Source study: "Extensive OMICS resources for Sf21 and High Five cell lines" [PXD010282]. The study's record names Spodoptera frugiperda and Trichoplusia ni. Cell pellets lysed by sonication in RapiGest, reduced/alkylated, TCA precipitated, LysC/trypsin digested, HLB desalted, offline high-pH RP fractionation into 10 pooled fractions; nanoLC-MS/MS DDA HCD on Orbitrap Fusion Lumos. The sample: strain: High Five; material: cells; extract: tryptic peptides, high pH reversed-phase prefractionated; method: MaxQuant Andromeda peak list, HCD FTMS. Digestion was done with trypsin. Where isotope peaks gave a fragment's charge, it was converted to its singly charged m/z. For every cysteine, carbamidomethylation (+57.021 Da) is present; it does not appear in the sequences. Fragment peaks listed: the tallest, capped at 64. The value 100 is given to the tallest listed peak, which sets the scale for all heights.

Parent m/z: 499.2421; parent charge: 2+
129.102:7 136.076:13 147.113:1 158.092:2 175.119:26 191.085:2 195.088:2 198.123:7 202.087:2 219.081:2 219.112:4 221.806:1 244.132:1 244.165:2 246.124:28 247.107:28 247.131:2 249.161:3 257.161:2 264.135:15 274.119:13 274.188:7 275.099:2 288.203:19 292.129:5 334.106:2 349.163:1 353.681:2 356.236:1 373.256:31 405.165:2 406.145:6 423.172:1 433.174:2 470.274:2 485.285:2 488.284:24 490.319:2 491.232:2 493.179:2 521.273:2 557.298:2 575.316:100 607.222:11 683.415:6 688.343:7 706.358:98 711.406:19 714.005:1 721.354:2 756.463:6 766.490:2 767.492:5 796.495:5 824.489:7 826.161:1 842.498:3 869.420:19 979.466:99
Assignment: QYMSDVVR, high, 99%
Modified residues: none
Formula: C42H68N12O14S
Monoisotopic mass: 996.4699 Da
Precursor mass error: -0.2 ppm
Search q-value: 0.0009
Protein match: Nuclear pore protein (LOC113493212, A0A7E5VEY7)
Position in protein: 269-276
Protein's organism: Trichoplusia ni
Measured neutral mass: 996.470 Da
Order not shown by the fragments: none
Annotated peaks:
y_5: 575.32
y_6: 706.36
y_3: 373.26
y_1: 175.12
y_4: 488.28
y_7: 869.42
a_2: 264.14
Imm-Y: 136.08
b_2-H2O: 274.12
b_5-H2O: 607.22
y_2: 274.19
y_6-H2O: 688.34
b_3-NH3: 406.15
b_2: 292.13
y_1-NH3: 158.09
int. MS: 219.08
y_2-NH3: 257.16
int. MS-CO: 191.09
int. MSDV: 433.17
int. MSD: 334.11
b_4-NH3: 493.18
y_4-H2O: 470.27
y_6++: 353.68
b_3: 423.17